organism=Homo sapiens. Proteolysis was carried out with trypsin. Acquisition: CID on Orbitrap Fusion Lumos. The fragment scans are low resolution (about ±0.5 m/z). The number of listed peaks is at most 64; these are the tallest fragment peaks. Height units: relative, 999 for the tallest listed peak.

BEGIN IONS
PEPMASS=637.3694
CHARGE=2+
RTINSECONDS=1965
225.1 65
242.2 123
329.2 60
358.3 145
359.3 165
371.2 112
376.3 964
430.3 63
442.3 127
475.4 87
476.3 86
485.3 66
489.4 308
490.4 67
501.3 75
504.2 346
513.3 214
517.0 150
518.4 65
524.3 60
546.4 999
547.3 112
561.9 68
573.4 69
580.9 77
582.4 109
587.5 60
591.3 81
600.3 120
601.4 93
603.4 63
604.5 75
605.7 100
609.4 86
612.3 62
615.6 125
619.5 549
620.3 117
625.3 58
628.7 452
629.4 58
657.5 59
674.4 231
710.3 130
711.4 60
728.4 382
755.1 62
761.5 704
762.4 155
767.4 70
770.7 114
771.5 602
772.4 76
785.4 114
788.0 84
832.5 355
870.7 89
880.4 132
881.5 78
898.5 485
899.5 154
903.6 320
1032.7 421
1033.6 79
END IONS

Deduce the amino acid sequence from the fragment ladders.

Since the precursor at m/z 637.3694 has charge 2+, its neutral mass is 1272.724 Da.

The y series is read from the C-terminus and starts from water plus a proton (19.018):
y1 376.3: +357.3 = K(+229.16)
y2 489.4: +113.1 = L/I
y3 546.4: +57.0 = G
y4 674.4: +128.0 = Q
y5 761.5: +87.1 = S
y6 832.5: +71.0 = A
y7 903.6: +71.1 = A
y8 1032.7: +129.1 = E
Interval from the last y ion to the full peptide (MH+): 241.0 = a gap consistent with L/I + Q

The b series goes from the N-terminus, and its starting value is a proton (1.007):
b2 242.2: +241.2 = a gap consistent with L/I + Q
b3 371.2: +129.0 = E
b4 442.3: +71.1 = A
b5 513.3: +71.0 = A
b6 600.3: +87.0 = S
b7 728.4: +128.1 = Q
b8 785.4: +57.0 = G
b9 898.5: +113.1 = L/I
The last b ion falls 357.2 short of MH+ minus water, which corresponds to K(+229.16)

These singly charged ions give only part of the sequence: (241.2 Da)EAASQGLK(tmt). I and L are not distinguished.

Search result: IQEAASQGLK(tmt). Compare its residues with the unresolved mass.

The gap of 241.2 is IQ, calculated 241.143.
Calculated mass 1272.724 Da; observed 1272.724 Da.

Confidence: confident
Labelled peaks: 376.3 = y1, 489.4 = y2, 546.4 = y3, 674.4 = y4, 761.5 = y5, 832.5 = y6, 903.6 = y7, 1032.7 = y8, 517.0 = y8^2+, 580.9 = y9^2+, 242.2 = b2, 371.2 = b3, 442.3 = b4, 513.3 = b5, 600.3 = b6, 728.4 = b7, 785.4 = b8, 898.5 = b9, 358.3 = y1-H2O, 359.3 = y1-NH3, 657.5 = y4-NH3, 225.1 = b2-NH3, 582.4 = b6-H2O, 767.4 = b8-H2O, 880.4 = b9-H2O, 485.3 = a5, 628.7 = precursor-H2O^2+, 490.4 = y2 iso1, 547.3 = y3 iso1, 762.4 = y5 iso1, 899.5 = b9 iso1, 1033.6 = y8 iso1